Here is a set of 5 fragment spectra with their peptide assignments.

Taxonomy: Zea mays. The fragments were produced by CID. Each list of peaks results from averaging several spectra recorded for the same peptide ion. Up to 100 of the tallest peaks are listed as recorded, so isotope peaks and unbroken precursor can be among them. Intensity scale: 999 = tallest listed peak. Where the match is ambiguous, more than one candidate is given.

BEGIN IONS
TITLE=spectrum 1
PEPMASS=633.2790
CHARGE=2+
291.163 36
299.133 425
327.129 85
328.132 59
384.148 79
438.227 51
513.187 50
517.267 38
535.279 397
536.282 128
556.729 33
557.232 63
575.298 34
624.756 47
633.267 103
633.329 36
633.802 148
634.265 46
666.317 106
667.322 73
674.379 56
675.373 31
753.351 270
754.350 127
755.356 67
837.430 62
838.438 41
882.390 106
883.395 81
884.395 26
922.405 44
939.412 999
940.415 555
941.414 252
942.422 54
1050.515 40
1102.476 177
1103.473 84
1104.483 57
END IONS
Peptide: YYGESMPFGSK
Estimated confidence: 99%
Next best: none
Peak identities: [(291.163, "y3"), (438.227, "y4"), (535.279, "y5"), (666.317, "y6"), (753.351, "y7"), (882.390, "y8"), (939.412, "y9"), (1102.476, "y10"), (327.129, "b2"), (384.148, "b3"), (513.187, "b4"), (517.267, "y5-H2O"), (299.133, "a2"), (624.756, "parent-NH3^2"), (633.267, "parent^2"), (536.282, "y5+i"), (667.322, "y6+i"), (754.350, "y7+i"), (755.356, "y7+2i"), (883.395, "y8+i"), (884.395, "y8+2i"), (940.415, "y9+i"), (941.414, "y9+2i"), (942.422, "y9+3i"), (1103.473, "y10+i"), (1104.483, "y10+2i")]

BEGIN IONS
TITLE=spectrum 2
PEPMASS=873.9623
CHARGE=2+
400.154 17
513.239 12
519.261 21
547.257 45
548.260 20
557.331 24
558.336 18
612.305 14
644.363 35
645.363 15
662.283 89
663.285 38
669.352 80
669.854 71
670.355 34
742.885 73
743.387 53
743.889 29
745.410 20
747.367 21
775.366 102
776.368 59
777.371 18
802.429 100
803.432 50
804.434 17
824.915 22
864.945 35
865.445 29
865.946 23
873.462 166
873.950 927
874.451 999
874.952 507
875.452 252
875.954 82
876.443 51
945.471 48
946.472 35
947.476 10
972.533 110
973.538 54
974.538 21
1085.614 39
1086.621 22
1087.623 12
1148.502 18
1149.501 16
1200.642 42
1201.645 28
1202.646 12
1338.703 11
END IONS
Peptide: VYFHDIVAGTSPTAIR
Estimated confidence: 99%
Next best: none
Peak identities: [(557.331, "y5"), (644.363, "y6"), (745.410, "y7"), (802.429, "y8"), (972.533, "y10"), (1085.614, "y11"), (1200.642, "y12"), (669.352, "y13^2"), (742.885, "y14^2"), (547.257, "b4"), (662.283, "b5"), (775.366, "b6"), (945.471, "b8"), (519.261, "a4"), (747.367, "a6"), (864.945, "parent-H2O^2"), (873.950, "parent^2"), (400.154, "int FHD"), (513.239, "int FHDI"), (548.260, "b4+i"), (558.336, "y5+i"), (645.363, "y6+i"), (663.285, "b5+i"), (669.854, "y13^2+i"), (670.355, "y13^2+2i"), (743.387, "y14^2+i"), (743.889, "y14^2+2i"), (776.368, "b6+i"), (777.371, "b6+2i"), (803.432, "y8+i"), (804.434, "y8+2i"), (865.445, "parent-H2O^2+i"), (865.946, "parent-H2O^2+2i"), (874.451, "parent^2+i"), (874.952, "parent^2+2i"), (875.452, "parent^2+3i"), (946.472, "b8+i"), (947.476, "b8+2i"), (973.538, "y10+i"), (974.538, "y10+2i"), (1086.621, "y11+i"), (1087.623, "y11+2i"), (1201.645, "y12+i"), (1202.646, "y12+2i")]

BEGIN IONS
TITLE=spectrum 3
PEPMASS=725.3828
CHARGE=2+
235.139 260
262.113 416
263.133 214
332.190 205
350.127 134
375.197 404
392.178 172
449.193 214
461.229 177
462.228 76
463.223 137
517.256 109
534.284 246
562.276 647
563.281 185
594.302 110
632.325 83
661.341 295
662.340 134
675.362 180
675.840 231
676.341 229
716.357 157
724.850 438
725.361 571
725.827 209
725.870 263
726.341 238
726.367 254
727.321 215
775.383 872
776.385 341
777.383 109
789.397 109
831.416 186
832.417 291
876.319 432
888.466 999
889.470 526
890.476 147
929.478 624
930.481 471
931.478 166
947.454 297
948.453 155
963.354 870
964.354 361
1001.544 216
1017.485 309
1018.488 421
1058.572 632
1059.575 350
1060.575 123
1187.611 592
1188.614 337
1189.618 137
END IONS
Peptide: VYEGLLNVTEANK
Estimated confidence: 99%
Next best: none
Peak identities: [(332.190, "y3"), (461.229, "y4"), (661.341, "y6"), (775.383, "y7"), (1001.544, "y9"), (1058.572, "y10"), (1187.611, "y11"), (594.302, "y11^2"), (675.840, "y12^2"), (263.133, "b2"), (392.178, "b3"), (449.193, "b4"), (562.276, "b5"), (675.362, "b6"), (789.397, "b7"), (888.466, "b8"), (235.139, "a2"), (534.284, "a5"), (716.357, "parent-H2O^2"), (725.361, "parent^2"), (350.127, "int YEG"), (462.228, "y4+i"), (563.281, "b5+i"), (662.340, "y6+i"), (676.341, "y12^2+i"), (725.870, "parent^2+i"), (726.367, "parent^2+2i"), (776.385, "y7+i"), (777.383, "y7+2i"), (889.470, "b8+i"), (890.476, "b8+2i"), (1059.575, "y10+i"), (1060.575, "y10+2i"), (1188.614, "y11+i"), (1189.618, "y11+2i")]

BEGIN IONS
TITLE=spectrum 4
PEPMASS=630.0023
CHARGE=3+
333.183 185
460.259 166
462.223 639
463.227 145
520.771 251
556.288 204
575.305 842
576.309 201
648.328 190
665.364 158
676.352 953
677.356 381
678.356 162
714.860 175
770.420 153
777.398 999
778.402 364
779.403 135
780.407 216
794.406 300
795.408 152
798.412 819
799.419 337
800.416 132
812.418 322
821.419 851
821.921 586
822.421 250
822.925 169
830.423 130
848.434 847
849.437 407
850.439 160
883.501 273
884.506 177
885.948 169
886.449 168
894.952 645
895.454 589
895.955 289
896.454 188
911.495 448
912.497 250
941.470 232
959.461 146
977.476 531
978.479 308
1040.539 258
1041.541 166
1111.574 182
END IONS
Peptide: VFGRPPGSIEATTLEASR
Estimated confidence: 99%
Next best: none
Peak identities: [(333.183, "y3"), (462.223, "y4"), (575.305, "y5"), (676.352, "y6"), (777.398, "y7"), (848.434, "y8"), (977.476, "y9"), (714.860, "y14^2"), (821.419, "y16^2"), (894.952, "y17^2"), (460.259, "b4"), (798.412, "b8"), (911.495, "b9"), (1040.539, "b10"), (520.771, "b10^2"), (1111.574, "b11"), (556.288, "b11^2"), (830.423, "y8-H2O"), (959.461, "y9-H2O"), (812.418, "y16-H2O^2"), (885.948, "y17-H2O^2"), (780.407, "b8-H2O"), (648.328, "b13-H2O^2"), (770.420, "a8"), (883.501, "a9"), (463.227, "y4+i"), (576.309, "y5+i"), (677.356, "y6+i"), (678.356, "y6+2i"), (778.402, "y7+i"), (779.403, "y7+2i"), (799.419, "b8+i"), (800.416, "b8+2i"), (821.921, "y16^2+i"), (822.421, "y16^2+2i"), (822.925, "y16^2+3i"), (849.437, "y8+i"), (850.439, "y8+2i"), (884.506, "a9+i"), (886.449, "y17-H2O^2+i"), (895.454, "y17^2+i"), (895.955, "y17^2+2i"), (896.454, "y17^2+3i"), (912.497, "b9+i"), (978.479, "y9+i"), (1041.541, "b10+i")]

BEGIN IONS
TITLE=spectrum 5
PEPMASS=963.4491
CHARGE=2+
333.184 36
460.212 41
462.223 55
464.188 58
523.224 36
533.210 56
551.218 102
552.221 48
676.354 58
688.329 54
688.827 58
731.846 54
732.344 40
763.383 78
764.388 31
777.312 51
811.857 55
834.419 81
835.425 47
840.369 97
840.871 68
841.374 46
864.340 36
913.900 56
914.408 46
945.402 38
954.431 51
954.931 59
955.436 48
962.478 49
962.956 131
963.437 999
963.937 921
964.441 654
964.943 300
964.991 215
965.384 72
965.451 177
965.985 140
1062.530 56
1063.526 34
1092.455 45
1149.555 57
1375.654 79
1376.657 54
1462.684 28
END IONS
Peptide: VFGC(cam)SPESVEASTLEASR
Estimated confidence: 99%
Next best: none
Peak identities: [(333.184, "y3"), (462.223, "y4"), (676.354, "y6"), (763.383, "y7"), (834.419, "y8"), (1062.530, "y10"), (1149.555, "y11"), (1375.654, "y13"), (688.329, "y13^2"), (1462.684, "y14"), (731.846, "y14^2"), (811.857, "y15^2"), (840.369, "y16^2"), (913.900, "y17^2"), (464.188, "b4"), (551.218, "b5"), (777.312, "b7"), (864.340, "b8"), (1092.455, "b10"), (533.210, "b5-H2O"), (945.402, "b9-H2O"), (523.224, "a5"), (954.431, "parent-H2O^2"), (963.437, "parent^2"), (552.221, "b5+i"), (688.827, "y13^2+i"), (732.344, "y14^2+i"), (764.388, "y7+i"), (835.425, "y8+i"), (840.871, "y16^2+i"), (841.374, "y16^2+2i"), (914.408, "y17^2+i"), (954.931, "parent-H2O^2+i"), (955.436, "parent-H2O^2+2i"), (963.937, "parent^2+i"), (964.441, "parent^2+2i"), (964.943, "parent^2+3i"), (1063.526, "y10+i"), (1376.657, "y13+i")]